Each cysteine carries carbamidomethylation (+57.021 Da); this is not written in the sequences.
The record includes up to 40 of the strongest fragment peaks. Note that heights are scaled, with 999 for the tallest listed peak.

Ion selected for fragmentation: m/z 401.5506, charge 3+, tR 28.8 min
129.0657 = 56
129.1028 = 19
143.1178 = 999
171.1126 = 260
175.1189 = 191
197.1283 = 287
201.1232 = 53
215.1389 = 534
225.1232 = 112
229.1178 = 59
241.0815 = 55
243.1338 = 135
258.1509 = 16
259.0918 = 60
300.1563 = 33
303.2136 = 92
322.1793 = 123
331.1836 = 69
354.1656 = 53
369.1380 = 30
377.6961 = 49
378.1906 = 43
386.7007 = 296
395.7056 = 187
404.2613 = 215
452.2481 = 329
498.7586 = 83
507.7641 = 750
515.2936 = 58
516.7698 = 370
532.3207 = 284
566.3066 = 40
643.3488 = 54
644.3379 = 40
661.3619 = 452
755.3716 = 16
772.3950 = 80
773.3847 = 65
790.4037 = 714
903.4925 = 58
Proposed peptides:
1) AVEIEEQTKR (prob. 0.99)
Theoretical neutral mass: 1201.6303 Da
Matched intensity: 91%
Bonds covered: 9 of 9
Protein: Prolactin (PRL, P01236)
Species: Homo sapiens
Precursor neutral mass: 1201.630 Da
Residues whose order the peaks leave open: none
Peak annotations: y1 at 175.1189, y2 at 303.2136, y3 at 404.2613, y4 at 532.3207, y5 at 661.3619, y5^2 at 331.1836, y6 at 790.4037, y6^2 at 395.7056, y7 at 903.4925, y7^2 at 452.2481, y8^2 at 516.7698, y9^2 at 566.3066, b2 at 171.1126, b3 at 300.1563, y4-NH3 at 515.2936, y4-NH3^2 at 258.1509, y5-H2O at 643.3488, y5-NH3 at 644.3379, y5-H2O^2 at 322.1793, y6-H2O at 772.3950, y6-NH3 at 773.3847, y6-H2O^2 at 386.7007, y8-H2O^2 at 507.7641, a2 at 143.1178, int(VE-CO) at 201.1232, int(EI-CO) at 215.1389, int(EI-H2O) at 225.1232, int(VE) at 229.1178, int(EE-H2O) at 241.0815, int(EI) at 243.1338, int(EE) at 259.0918

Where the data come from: The sample under study is from Homo sapiens. The digestion used trypsin. Fragmentation mode: HCD.